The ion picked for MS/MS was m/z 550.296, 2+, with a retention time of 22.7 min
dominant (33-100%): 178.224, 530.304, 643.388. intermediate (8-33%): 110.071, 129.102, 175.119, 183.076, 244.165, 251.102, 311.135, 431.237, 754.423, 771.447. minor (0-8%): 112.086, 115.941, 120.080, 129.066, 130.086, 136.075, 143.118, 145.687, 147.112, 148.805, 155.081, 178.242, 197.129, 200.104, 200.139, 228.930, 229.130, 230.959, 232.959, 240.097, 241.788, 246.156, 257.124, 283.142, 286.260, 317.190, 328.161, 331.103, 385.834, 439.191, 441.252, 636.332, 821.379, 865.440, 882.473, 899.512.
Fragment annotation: y1+ 175.119; y2+ 246.156; y3+ 317.190; y4+ 431.237; y5+ 530.304; y6+ 643.388; y7+ 771.447; y8+ 899.512; y2-NH3+ 229.130; y7-NH3+ 754.423; y8-NH3+ 882.473; b2-H2O+ 183.076; b3-H2O+ 311.135; b4-H2O+ 439.191; internal AQ 200.104; internal QQ 257.124; internal AQQ 328.161; immonium R-NH3 112.086
Peptide: EAQQIVNAAR - almost certain
PTMs: none; Calculated mass: 1098.5782 Da; Intensity explained: 46%; Bond coverage: 8 of 9; Source protein: V-type proton ATPase subunit G2 (VHA-G2, O82629); Residues the ladder does not order: E1-A2

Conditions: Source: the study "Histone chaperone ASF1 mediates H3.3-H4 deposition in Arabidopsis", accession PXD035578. Sampled organism(s): Arabidopsis thaliana. Sample details: strain: Col-0; method: IP-MS, 140 min gradient, Orbitrap. For digestion, trypsin was used. The fragments were produced by HCD.